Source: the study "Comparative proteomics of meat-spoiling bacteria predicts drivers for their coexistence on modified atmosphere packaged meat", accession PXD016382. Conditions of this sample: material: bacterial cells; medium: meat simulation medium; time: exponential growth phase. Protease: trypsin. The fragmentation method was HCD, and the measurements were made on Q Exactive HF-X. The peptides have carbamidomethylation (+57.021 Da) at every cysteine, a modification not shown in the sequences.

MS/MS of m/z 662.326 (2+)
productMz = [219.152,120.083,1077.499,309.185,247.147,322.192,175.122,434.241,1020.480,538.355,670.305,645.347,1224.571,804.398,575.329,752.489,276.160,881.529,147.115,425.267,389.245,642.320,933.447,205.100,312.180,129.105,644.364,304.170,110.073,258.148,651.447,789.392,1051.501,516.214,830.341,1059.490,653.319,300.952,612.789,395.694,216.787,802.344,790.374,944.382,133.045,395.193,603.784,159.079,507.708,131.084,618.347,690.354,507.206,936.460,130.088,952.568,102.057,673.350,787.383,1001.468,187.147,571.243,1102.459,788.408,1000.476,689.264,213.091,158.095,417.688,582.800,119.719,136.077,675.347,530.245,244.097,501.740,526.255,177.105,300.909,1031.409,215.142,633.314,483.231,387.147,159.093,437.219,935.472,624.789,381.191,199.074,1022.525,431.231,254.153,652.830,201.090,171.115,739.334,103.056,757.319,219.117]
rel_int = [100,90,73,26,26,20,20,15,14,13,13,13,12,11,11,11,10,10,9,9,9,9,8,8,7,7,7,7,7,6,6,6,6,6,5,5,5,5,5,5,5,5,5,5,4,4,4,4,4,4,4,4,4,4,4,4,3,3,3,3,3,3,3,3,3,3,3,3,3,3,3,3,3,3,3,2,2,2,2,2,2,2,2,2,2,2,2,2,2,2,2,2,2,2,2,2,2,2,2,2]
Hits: {"VFGSENDWIEK": "very strong, 99%"}
Modifications: none | Monoisotopic mass: 1322.6143 Da | Intensity explained: 55% | Bond coverage: 10 of 10 | Neutral mass: 1322.637 Da | Stretches of unproven order: none
Fragment assignments: 147.115 is y1, 276.160 is y2, 389.245 is y3, 575.329 is y4, 690.354 is y5, 804.398 is y6, 933.447 is y7, 1020.480 is y8, 1077.499 is y9, 1224.571 is y10, 612.789 is y10++, 247.147 is b2, 304.170 is b3, 129.105 is y1-H2O, 130.088 is y1-NH3, 258.148 is y2-H2O, 787.383 is y6-NH3, 501.740 is y8-H2O++, 1059.490 is y9-H2O, 530.245 is y9-H2O++, 603.784 is y10-H2O++, 219.152 is a2, 653.319 is p-H2O++, 177.105 is int FG-CO, 205.100 is int FG, 244.097 is int EN, 102.057 is immonium E, 120.083 is immonium F, 159.093 is immonium W